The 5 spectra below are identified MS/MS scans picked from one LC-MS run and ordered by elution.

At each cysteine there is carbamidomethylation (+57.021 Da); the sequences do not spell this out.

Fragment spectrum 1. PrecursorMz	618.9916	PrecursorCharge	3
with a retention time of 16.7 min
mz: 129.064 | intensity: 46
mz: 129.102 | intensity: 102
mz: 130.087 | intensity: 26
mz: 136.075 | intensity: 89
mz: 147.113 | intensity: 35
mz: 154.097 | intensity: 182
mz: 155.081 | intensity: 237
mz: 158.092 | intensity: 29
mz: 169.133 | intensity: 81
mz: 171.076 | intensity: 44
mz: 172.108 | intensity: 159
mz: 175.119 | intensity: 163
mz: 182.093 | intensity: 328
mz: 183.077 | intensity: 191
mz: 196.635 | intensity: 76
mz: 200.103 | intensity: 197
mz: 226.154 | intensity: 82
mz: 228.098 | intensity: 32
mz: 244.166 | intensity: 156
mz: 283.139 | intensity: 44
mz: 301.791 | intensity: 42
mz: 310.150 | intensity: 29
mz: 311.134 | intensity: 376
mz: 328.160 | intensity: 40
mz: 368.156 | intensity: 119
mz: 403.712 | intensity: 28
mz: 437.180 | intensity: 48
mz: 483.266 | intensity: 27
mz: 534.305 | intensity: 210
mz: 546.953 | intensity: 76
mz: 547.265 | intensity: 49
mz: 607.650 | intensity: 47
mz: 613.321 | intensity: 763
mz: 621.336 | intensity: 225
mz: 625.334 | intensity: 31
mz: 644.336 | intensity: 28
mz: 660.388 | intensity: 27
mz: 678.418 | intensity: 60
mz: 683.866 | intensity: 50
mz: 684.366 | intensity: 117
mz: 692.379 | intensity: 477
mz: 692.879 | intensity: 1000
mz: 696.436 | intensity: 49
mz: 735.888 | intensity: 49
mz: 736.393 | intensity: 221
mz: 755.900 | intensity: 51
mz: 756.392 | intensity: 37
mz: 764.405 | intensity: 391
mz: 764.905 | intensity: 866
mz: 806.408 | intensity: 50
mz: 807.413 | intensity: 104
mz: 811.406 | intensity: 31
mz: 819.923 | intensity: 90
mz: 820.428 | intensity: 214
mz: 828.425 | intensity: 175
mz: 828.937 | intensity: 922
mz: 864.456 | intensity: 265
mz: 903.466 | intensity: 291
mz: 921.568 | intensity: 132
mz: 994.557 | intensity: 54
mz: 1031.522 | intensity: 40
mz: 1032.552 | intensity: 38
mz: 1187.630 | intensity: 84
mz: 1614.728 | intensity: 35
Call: QAQGSPVRQPGQSPVYR
Reliability: 0.99
Mass error: +1.8 ppm
Peak assignments: y1 = 175.119, y4 = 534.305, y5 = 621.336, y7 = 806.408, y7++ = 403.712, y8 = 903.466, y9 = 1031.522, y10 = 1187.630, y12++ = 692.379, y13++ = 735.888, y14++ = 764.405, y15++ = 828.425, b2 = 200.103, b3 = 328.160, y1-NH3 = 158.092, y12-NH3++ = 683.866, y14-NH3++ = 755.900, y15-NH3++ = 819.923, b2-H2O = 182.093, b2-NH3 = 183.077, b3-H2O = 310.150, b3-NH3 = 311.134, b4-NH3 = 368.156, b8-NH3 = 807.413, a2 = 172.108, parent-NH3+++ = 613.321, PG internal = 155.081, QPG internal = 283.139, immonium Y = 136.075

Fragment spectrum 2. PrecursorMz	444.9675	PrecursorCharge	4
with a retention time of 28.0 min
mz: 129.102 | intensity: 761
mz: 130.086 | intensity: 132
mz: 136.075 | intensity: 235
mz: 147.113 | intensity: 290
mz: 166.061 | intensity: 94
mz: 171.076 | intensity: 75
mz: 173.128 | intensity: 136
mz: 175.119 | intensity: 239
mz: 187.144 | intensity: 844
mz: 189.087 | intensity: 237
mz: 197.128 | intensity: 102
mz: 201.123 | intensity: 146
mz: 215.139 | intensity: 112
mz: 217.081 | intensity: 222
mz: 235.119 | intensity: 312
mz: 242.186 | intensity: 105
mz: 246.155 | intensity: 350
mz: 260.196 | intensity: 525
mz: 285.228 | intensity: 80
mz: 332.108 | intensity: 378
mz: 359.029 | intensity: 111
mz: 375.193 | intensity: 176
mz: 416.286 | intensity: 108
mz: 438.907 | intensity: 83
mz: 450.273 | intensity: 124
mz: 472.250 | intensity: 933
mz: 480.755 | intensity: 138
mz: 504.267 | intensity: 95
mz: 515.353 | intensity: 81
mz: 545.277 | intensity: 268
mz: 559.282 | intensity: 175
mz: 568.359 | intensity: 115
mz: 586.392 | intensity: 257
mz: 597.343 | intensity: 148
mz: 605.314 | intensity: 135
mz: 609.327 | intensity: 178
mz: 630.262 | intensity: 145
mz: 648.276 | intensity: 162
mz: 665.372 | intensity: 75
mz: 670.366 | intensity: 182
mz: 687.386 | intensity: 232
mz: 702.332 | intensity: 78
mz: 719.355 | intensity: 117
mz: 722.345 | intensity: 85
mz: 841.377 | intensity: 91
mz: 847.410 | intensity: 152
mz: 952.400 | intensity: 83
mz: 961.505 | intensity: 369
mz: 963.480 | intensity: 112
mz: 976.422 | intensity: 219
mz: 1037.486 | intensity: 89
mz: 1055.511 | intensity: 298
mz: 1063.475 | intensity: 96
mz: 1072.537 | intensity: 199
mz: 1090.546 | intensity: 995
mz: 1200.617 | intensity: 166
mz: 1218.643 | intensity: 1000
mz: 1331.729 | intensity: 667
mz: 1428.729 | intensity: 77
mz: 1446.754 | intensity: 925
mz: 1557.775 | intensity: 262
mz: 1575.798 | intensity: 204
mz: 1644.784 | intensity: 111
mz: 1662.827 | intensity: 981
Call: TLPHFTKDDYSPEAR
Reliability: 0.99
Mass error: -3.9 ppm
Peak assignments: y1 = 175.119, y2 = 246.155, y3 = 375.193, y4 = 472.250, y5 = 559.282, y6 = 722.345, y8 = 952.400, b2 = 215.139, b9 = 1055.511, y9-NH3 = 1063.475, b2-H2O = 197.128, a2 = 187.144, immonium Y = 136.075
Apparently also in the isolation window: QLKPFNTEDIK (3+, m/z 444.91): y1 = 147.113, y2 = 260.196, y4 = 504.267, y5 = 605.314, y6 = 719.355, y8 = 963.480

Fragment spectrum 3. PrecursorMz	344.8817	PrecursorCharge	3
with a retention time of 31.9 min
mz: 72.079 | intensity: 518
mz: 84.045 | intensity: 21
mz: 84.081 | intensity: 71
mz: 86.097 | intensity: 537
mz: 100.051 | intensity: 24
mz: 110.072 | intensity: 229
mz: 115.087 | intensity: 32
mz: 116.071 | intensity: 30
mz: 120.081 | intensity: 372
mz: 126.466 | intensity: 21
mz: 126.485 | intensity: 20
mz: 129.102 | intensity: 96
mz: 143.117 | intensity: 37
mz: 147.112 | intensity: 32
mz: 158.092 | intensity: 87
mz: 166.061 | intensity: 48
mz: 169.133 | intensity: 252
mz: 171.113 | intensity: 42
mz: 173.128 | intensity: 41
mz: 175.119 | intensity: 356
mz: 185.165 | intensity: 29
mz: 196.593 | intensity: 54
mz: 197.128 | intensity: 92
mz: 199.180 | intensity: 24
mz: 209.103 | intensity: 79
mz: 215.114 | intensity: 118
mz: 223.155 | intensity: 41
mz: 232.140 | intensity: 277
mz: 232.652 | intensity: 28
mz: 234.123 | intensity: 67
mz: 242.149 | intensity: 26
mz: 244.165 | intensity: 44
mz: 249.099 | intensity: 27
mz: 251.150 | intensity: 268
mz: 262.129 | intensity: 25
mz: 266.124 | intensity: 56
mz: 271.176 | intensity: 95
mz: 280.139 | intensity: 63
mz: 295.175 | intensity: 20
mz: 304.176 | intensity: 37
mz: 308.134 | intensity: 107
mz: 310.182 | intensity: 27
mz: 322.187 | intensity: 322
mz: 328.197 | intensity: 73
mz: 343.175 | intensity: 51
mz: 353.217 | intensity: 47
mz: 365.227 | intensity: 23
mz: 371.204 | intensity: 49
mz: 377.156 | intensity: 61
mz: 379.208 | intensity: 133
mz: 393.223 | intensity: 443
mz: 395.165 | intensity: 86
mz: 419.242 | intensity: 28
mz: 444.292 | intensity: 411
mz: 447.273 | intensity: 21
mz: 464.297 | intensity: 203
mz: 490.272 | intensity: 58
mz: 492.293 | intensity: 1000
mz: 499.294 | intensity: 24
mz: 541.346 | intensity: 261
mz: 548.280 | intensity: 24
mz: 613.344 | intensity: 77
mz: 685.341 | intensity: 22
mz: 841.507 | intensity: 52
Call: LHAAVPVLGR
Reliability: 0.99
Mass error: -0.7 ppm
Peak assignments: y1 = 175.119, y2 = 232.140, y4 = 444.292, y5 = 541.346, y5++ = 271.176, b2 = 251.150, b3 = 322.187, b4 = 393.223, b5 = 492.293, b6++ = 295.175, y1-NH3 = 158.092, y2-NH3 = 215.114, y3-NH3 = 328.197, b3-H2O = 304.176, a2 = 223.155, a4 = 365.227, a5 = 464.297, AV-CO internal = 143.117, VP-CO internal = 169.133, AV internal = 171.113, VP internal = 197.128, HA internal = 209.103, AAV internal = 242.149, HAA internal = 280.139, HAAV internal = 379.208, immonium V = 72.079, immonium L/I = 86.097, immonium H = 110.072

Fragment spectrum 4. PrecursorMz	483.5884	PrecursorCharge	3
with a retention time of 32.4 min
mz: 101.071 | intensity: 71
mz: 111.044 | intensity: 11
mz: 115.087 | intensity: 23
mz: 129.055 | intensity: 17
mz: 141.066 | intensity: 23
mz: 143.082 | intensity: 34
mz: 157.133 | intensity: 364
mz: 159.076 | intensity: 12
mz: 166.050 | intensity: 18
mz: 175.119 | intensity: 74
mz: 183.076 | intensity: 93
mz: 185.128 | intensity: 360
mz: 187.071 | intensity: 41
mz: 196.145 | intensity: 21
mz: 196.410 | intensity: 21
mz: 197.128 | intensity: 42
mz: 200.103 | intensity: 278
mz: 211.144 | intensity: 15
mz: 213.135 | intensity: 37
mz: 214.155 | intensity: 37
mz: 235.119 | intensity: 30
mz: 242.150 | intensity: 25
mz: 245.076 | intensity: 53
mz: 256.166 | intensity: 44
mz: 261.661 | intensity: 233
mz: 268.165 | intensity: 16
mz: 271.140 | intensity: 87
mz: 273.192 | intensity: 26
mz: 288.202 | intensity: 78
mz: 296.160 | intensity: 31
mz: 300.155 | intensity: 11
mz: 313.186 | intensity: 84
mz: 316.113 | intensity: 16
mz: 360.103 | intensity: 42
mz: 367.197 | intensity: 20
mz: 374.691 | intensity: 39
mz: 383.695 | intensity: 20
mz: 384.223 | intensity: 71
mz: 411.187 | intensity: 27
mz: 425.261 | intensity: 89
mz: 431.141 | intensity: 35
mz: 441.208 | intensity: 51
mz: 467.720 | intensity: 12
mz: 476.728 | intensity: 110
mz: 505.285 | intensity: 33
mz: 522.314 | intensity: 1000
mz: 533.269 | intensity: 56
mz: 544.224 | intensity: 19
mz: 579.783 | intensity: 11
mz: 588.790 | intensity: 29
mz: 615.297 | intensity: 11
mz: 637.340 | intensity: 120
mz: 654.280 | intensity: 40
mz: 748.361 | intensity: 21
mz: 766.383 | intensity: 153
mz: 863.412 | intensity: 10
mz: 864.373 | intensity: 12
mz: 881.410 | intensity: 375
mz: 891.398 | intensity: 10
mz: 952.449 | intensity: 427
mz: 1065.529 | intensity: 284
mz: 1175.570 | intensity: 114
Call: LAAQLADEDPHLR
Reliability: 0.99
Mass error: +1.0 ppm
Peak assignments: y1 = 175.119, y2 = 288.202, y3 = 425.261, y3++ = 213.135, y4 = 522.314, y4++ = 261.661, y5 = 637.340, y6 = 766.383, y6++ = 383.695, y7 = 881.410, y7++ = 441.208, y8 = 952.449, y8++ = 476.728, y9 = 1065.529, y9++ = 533.269, b2 = 185.128, b3 = 256.166, b4 = 384.223, y4-NH3 = 505.285, y6-H2O++ = 374.691, y8-H2O++ = 467.720, y10-H2O = 1175.570, y10-NH3++ = 588.790, b4-NH3 = 367.197, a2 = 157.133, AA-CO internal = 115.087, AA internal = 143.082, AD-CO internal = 159.076, AD internal = 187.071, AQ internal = 200.103, QL-CO internal = 214.155, PH internal = 235.119, QL internal = 242.150, DE internal = 245.076, AAQ internal = 271.140, LAD internal = 300.155, AQL internal = 313.186, ADE internal = 316.113, DED internal = 360.103, ADED internal = 431.141, immonium Q = 101.071

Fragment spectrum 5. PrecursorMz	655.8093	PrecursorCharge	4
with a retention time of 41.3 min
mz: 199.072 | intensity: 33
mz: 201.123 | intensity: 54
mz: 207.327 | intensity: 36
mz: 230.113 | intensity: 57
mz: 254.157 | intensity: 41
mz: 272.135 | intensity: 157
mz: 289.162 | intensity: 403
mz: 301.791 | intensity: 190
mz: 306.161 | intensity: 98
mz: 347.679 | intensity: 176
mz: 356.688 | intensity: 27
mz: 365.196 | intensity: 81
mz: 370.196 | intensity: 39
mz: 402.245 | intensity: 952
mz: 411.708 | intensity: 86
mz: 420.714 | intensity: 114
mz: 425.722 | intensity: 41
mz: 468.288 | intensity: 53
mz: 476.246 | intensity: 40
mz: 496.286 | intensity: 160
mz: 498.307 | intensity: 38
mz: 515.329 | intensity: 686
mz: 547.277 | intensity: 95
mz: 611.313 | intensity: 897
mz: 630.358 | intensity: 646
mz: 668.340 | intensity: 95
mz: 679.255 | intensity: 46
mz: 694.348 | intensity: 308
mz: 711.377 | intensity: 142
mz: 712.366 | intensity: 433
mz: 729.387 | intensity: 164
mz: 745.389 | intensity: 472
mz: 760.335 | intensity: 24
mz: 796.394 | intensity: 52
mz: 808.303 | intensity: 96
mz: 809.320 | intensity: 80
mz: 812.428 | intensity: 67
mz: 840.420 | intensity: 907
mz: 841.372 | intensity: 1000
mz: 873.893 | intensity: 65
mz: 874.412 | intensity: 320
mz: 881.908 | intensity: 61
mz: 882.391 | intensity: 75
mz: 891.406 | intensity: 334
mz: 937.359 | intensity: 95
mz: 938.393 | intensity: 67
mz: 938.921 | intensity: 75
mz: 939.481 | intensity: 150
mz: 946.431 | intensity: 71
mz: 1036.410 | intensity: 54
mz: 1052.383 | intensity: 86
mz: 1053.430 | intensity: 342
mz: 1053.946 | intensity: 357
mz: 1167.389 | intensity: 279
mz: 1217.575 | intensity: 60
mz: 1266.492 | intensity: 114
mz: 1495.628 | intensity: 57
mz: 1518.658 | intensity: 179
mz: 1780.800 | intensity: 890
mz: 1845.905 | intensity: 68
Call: PRLEDTQVYDRDEEEDDLLNR
Reliability: 0.99
Mass error: +1.2 ppm
Peak assignments: y2 = 289.162, y3 = 402.245, y4 = 515.329, y5 = 630.358, y6 = 745.389, y7 = 874.412, y12 = 1518.658, y13++ = 841.372, y14 = 1780.800, b2 = 254.157, b4 = 496.286, b5 = 611.313, b5++ = 306.161, b6 = 712.366, b6++ = 356.688, b7 = 840.420, b7++ = 420.714, b8 = 939.481, b10 = 1217.575, b14++ = 873.893, b17++ = 1053.430, y2-NH3 = 272.135, y4-NH3 = 498.307, y14-H2O++ = 881.908, y14-NH3++ = 882.391, y15-NH3++ = 946.431, y17-H2O++ = 1053.946, b6-H2O = 694.348, b6-H2O++ = 347.679, b7-H2O++ = 411.708, a7 = 812.428, TQ internal = 230.113

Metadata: Species of origin: Sordaria macrospora. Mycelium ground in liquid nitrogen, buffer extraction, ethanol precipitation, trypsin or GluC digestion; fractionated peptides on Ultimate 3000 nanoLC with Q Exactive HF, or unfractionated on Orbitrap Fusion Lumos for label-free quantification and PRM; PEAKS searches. Experimental condition: strain: R19027 (wild type); genotype: wild type; genome: PRJNA391581; material: mycelium; time: 7 days; medium: BMM liquid medium; method: trypsin digestion, pH 8. Proteolytic enzyme: trypsin.